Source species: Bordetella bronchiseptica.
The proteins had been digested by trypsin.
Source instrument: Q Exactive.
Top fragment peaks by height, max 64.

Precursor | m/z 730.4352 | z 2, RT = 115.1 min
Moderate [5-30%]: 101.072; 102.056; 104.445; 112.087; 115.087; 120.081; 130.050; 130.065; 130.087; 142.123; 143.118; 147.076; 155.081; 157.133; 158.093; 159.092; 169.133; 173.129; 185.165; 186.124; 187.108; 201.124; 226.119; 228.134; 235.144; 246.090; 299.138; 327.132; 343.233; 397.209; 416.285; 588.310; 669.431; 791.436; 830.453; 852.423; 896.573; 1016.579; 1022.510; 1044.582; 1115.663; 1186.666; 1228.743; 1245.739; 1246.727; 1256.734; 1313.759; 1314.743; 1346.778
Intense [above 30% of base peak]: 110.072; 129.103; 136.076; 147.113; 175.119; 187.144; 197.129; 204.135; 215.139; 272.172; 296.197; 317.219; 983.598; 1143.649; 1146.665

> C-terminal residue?
Lysine [K].

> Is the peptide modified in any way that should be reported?
Negative.

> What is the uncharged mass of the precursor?
It comes to 1458.856 Da, via (m/z − 1.00728) × 2.

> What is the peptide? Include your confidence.
ITVYSARPGVVIGK [high]

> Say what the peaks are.
mz,ion
147.113,y1+
204.135,y2+
317.219,y3+
416.285,y4+
669.431,y7+
896.573,y9+
983.598,y10+
1146.665,y11+
1245.739,y12+
1346.778,y13+
215.139,b2+
791.436,b7+
1044.582,b10+
1143.649,b11+
1256.734,b12+
1313.759,b13+
129.103,y1-H2O+
130.087,y1-NH3+
186.124,y2-H2O+
187.108,y2-NH3+
197.129,b2-H2O+
296.197,b3-H2O+
187.144,a2+
1115.663,a11+
1228.743,a12+
155.081,PG internal
173.129,TV-CO internal
201.124,TV internal
112.087,immonium R-NH3
136.076,immonium Y

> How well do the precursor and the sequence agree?
Calculation gives m/z 730.4352, hence an error of 0.0 ppm.